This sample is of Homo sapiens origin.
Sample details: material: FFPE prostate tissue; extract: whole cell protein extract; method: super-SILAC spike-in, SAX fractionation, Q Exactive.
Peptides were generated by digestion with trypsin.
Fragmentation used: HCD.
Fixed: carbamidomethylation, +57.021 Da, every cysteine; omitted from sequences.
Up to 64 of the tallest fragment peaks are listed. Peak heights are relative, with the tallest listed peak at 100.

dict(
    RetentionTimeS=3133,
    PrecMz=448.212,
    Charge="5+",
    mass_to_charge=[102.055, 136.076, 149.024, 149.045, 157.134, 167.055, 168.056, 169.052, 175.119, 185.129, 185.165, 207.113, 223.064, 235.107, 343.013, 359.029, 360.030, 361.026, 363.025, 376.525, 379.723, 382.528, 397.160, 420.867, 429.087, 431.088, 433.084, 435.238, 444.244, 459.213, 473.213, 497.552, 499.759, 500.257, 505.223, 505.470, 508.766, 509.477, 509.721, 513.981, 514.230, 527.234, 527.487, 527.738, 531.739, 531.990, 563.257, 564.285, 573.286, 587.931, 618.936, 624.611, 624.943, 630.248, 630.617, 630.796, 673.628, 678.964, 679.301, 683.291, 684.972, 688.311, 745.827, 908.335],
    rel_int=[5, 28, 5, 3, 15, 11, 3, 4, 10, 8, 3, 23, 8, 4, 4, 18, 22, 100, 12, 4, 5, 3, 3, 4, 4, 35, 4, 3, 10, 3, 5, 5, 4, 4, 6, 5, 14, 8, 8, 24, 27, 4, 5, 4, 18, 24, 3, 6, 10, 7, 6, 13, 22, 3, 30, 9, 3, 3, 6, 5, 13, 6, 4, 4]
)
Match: IAYQRN[Deamidated]DDDEEEAARERR (60%) / IAYQ[Deamidated]RNDDDEEEAARERR (30%)
The peaks do not settle the modification site.
Protein's organism: Homo sapiens
Precursor neutral mass: 2236.024 Da
Marked peaks, taking the likeliest candidate: 102.055: immonium E; 136.076: immonium Y; 157.134: a2; 175.119: y1; 185.129: b2; 379.723: y6^2; 382.528: y9^3; 420.867: y10^3; 435.238: y7-H2O^2; 444.244: y7^2; 459.213: y11^3; 497.552: y12^3; 499.759: y8-H2O^2; 500.257: y8-NH3^2; 508.766: y8^2; 563.257: int YQRN[Deamidated]; 564.285: y9-H2O^2; 573.286: y9^2; 587.931: y14^3; 630.617: y15^3; 630.796: y10^2; 684.972: y16^3; 688.311: y11^2; 745.827: y12^2